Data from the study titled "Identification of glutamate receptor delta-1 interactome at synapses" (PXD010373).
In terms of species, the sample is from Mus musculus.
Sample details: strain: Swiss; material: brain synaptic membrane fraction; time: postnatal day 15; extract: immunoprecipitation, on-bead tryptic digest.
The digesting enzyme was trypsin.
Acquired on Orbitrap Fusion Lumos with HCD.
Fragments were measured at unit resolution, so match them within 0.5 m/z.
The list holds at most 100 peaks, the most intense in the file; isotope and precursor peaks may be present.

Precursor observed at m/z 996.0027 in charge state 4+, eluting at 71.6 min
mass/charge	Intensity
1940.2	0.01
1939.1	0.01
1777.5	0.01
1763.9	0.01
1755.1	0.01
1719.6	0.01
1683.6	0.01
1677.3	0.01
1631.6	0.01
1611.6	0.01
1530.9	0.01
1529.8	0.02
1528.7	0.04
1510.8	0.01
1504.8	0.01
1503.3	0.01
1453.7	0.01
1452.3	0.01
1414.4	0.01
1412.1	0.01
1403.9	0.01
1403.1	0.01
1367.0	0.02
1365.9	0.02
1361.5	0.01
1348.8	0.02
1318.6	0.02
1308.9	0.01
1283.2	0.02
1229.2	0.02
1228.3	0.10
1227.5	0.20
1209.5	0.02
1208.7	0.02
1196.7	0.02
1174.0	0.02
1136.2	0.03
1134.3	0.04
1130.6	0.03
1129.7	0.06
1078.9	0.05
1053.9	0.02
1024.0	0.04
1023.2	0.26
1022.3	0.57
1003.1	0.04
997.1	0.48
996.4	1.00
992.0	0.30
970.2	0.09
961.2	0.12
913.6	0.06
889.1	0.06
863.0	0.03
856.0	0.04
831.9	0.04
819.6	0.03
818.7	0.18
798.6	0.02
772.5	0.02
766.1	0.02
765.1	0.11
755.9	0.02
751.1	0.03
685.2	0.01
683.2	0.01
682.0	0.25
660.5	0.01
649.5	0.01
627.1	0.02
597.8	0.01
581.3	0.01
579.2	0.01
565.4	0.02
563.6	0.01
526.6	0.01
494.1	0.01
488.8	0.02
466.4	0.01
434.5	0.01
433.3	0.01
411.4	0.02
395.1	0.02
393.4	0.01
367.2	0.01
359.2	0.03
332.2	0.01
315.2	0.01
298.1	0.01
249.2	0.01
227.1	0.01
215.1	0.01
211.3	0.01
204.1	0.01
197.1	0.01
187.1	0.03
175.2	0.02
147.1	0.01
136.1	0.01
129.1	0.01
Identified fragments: 175.2 -> y1 | 359.2 -> y3 | 1129.7 -> y9 | 565.4 -> y9++ | 1022.3 -> y18++ | 682.0 -> y18+++ | 1078.9 -> y19++ | 1227.5 -> y22++ | 818.7 -> y22+++ | 395.1 -> b3 | 1528.7 -> b15 | 765.1 -> b15++ | 863.0 -> b17++ | 913.6 -> b18++ | 970.2 -> b19++ | 1318.6 -> b26++ | 1510.8 -> b15-H2O | 961.2 -> b19-H2O++ | 136.1 -> Y immonium | 1130.6 -> y9 13C | 1529.8 -> b15 13C
Best candidate: EQHAN[Deamidated]GALKEGDGGYPVTIPGPHLPVSEERWALDALR
Match probability: 0.85
Formula: C176H270N50O56 | Monoisotopic mass: 3979.9817 Da | Precursor error: +0.0 ppm | Matched intensity: 38% | Backbone bonds with an ion: 9 of 36 | Protein's organism: Mus musculus | Observed mass: 3979.982 Da | Order taken from the database: E1-H3, A4-Y15, P16-V17, P20-V26, S27-E28, E29-D34, A35-L36